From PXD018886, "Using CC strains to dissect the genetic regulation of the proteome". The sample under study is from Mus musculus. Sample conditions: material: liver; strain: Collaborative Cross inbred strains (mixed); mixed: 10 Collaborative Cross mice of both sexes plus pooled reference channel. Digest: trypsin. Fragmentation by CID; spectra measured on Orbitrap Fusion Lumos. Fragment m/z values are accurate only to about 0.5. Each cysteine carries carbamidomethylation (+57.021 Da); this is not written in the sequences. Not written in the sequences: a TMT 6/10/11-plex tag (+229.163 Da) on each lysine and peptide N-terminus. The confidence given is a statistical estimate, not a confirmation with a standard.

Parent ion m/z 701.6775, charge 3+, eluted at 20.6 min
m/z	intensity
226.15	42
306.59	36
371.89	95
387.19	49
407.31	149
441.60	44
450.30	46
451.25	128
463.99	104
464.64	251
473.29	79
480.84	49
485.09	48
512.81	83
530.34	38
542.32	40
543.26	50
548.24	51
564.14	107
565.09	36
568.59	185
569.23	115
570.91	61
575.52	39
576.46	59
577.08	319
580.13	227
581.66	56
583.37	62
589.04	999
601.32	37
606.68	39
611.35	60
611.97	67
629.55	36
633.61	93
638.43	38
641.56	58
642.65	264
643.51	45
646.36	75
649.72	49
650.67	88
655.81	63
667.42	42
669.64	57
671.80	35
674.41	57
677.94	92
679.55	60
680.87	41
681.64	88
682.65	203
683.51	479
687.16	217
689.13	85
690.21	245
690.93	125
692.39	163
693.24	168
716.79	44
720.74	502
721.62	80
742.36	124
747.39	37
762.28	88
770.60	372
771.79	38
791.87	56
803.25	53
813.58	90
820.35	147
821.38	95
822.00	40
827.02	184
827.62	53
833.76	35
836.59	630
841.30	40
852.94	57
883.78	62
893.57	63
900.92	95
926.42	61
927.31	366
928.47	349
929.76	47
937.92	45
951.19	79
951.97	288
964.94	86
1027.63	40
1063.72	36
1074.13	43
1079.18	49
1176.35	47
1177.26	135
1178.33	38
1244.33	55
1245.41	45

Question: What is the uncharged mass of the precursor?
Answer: Evaluating 3 × (m/z − 1.00728) gives 2102.011 Da.

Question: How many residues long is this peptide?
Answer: Residues: 15.

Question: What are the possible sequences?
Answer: HMIMANPQMQQLM(+15.99)ER [high, 99%]

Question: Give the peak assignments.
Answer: b4^2+ (371.89), b5^2+ (407.31), y3 (451.25), b6^2+ (464.64), b7^2+ (512.81), y4 (564.14), y4 isotope (565.09), b8^2+ (577.08), a3 (583.37), y9^2+ (589.04), b3 (611.35), b9^2+ (642.65), y11^2+ (681.64), y5 (692.39), b4 (742.36), b11^2+ (770.60), b5 (813.58), y6 (820.35), y6 isotope (821.38), b12^2+ (827.02), b13^2+ (900.92), b6 (927.31), b14^2+ (964.94)